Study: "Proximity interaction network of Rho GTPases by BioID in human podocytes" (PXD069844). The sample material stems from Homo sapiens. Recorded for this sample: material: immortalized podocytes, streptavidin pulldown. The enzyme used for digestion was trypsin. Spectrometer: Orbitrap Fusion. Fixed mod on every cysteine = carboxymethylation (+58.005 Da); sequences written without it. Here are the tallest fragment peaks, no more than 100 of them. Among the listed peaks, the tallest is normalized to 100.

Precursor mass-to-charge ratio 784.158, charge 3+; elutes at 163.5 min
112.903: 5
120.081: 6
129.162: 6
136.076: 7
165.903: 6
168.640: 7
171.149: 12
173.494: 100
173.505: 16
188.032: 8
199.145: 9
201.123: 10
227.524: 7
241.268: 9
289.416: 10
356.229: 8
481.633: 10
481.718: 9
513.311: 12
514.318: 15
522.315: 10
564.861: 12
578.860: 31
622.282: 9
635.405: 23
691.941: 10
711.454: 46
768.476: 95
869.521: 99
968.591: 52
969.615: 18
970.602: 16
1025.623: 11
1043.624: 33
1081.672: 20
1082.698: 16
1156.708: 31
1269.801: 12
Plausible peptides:
  VVFLKQLASGLLLVTGPLVLNR, probability 90%
PTMs: none
Formula: C111H192N28O27
Calculated monoisotopic mass: 2349.4512 Da
Matched intensity: 65%
Cleavages seen: 8 of 21
From protein: Large ribosomal subunit protein eL6 (RPL6, Q02878)
Taxon: Homo sapiens
Ion assignments: immonium F (120.08) | a(2) (171.15) | b(2) (199.15) | int(VT) (201.12) | y(6)++ (356.23) | b(10)-H2O++ (513.31) | b(10)++ (522.32) | b(11)++ (578.86) | b(12)++ (635.41) | b(13)++ (691.94) | y(6) (711.45) | y(7) (768.48) | y(8) (869.52) | y(9) (968.59) | b(10)-H2O (1025.62) | b(10) (1043.62) | y(10) (1081.67) | b(11) (1156.71) | b(12) (1269.80)